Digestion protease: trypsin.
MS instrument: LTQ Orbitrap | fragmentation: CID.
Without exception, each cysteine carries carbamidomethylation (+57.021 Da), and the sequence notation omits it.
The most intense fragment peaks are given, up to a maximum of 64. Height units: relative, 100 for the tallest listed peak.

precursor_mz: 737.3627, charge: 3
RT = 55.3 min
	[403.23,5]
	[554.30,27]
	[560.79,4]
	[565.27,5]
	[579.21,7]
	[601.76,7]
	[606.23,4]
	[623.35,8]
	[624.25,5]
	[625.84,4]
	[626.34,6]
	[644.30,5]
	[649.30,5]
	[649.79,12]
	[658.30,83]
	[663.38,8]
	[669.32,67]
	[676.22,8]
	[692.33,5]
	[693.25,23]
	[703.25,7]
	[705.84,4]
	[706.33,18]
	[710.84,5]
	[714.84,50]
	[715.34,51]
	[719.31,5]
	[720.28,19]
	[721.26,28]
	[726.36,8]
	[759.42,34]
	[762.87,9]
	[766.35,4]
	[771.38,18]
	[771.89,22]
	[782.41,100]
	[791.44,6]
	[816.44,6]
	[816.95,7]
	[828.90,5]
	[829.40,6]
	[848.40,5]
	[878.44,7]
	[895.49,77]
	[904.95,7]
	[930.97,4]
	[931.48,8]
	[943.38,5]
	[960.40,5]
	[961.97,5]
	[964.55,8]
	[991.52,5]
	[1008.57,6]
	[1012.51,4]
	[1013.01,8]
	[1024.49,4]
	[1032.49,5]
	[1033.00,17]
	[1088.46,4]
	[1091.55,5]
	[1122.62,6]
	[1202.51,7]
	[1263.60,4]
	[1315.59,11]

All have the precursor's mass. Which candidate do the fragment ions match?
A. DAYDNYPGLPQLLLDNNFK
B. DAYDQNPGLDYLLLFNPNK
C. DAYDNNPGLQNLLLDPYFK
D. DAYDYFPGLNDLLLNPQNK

C
Number of matched b and y ions: 4 for A, 2 for B, 17 for C and 2 for D.

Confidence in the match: 99%
Fragment ions: [(554.30, "y4"), (579.21, "b5"), (623.35, "internal PGLQNL"), (625.84, "y10^2"), (626.34, "y10^2+i"), (669.32, "y5"), (676.22, "b6-NH3"), (693.25, "b6"), (759.42, "y13^2"), (782.41, "y6"), (816.44, "y14^2"), (816.95, "y14^2+i"), (895.49, "y7"), (930.97, "y16^2"), (931.48, "y16^2+i"), (943.38, "b9-NH3"), (960.40, "b9"), (1008.57, "y8"), (1012.51, "y17^2"), (1013.01, "y17^2+i"), (1088.46, "b10"), (1122.62, "y9"), (1202.51, "b11"), (1315.59, "b12")]